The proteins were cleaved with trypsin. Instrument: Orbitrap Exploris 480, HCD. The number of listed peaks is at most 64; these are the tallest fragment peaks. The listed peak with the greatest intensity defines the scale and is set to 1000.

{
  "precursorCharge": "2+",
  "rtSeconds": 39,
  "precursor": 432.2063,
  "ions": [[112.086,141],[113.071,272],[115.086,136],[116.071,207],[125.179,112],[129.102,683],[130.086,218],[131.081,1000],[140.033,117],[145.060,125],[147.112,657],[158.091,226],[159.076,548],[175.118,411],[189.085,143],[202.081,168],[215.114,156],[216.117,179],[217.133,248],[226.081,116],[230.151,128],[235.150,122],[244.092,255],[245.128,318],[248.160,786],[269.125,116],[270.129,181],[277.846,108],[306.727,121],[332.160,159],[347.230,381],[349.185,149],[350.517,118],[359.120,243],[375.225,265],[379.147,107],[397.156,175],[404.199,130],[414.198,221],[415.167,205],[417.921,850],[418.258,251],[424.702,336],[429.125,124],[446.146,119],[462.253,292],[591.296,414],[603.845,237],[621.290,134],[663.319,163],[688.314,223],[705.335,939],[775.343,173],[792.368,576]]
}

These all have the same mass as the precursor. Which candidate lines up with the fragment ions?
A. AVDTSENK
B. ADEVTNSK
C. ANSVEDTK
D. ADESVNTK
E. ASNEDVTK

Answer: E
b and y ion matches: 2 for A, 2 for B, 4 for C, 3 for D and 8 for E.

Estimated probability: 99%
Peak annotations: a2 131.08 | y6 705.34 | y2 248.16 | y1-H2O 129.10 | y1 147.11 | y7 792.37 | b2 159.08 | y5 591.30 | y3 347.23 | a3 245.13 | y4 462.25 | internal-NE 244.09 | internal-NED 359.12 | y6-NH3 688.31 | y1-NH3 130.09 | y7-NH3 775.34 | internal-SN 202.08 | y2-H2O 230.15 | internal-SNED 446.15 | internal-NE-H2O 226.08